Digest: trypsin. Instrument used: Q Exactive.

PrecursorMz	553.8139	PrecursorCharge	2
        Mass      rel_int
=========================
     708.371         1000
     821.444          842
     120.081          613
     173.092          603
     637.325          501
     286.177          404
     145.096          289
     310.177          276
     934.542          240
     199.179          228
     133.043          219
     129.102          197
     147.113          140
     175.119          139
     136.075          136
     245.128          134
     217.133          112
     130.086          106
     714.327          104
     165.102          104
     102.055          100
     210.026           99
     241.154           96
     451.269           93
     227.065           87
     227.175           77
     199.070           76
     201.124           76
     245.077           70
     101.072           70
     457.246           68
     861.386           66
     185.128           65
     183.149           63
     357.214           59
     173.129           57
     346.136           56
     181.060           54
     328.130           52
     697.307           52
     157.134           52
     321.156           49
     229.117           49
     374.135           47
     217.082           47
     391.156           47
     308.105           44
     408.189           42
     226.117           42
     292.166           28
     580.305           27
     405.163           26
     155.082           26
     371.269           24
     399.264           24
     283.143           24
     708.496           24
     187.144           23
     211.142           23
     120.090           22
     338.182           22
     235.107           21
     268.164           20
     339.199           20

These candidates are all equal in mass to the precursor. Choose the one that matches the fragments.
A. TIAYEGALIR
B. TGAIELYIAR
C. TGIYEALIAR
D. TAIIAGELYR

D: TAIIAGELYR. Matched b and y ions by option: 3 for A, 1 for B, 1 for C and 11 for D.

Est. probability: 0.99
What each peak is:
mz,ion
175.119,y1
338.182,y2
451.269,y3
580.305,y4
637.325,y5
708.371,y6
821.444,y7
934.542,y8
173.092,b2
286.177,b3
399.264,b4
321.156,y2-NH3
155.082,b2-H2O
268.164,b3-H2O
145.096,a2
157.134,int(AI-CO)
185.128,int(AI)
199.179,int(II-CO)
227.175,int(II)
102.055,immonium E
136.075,immonium Y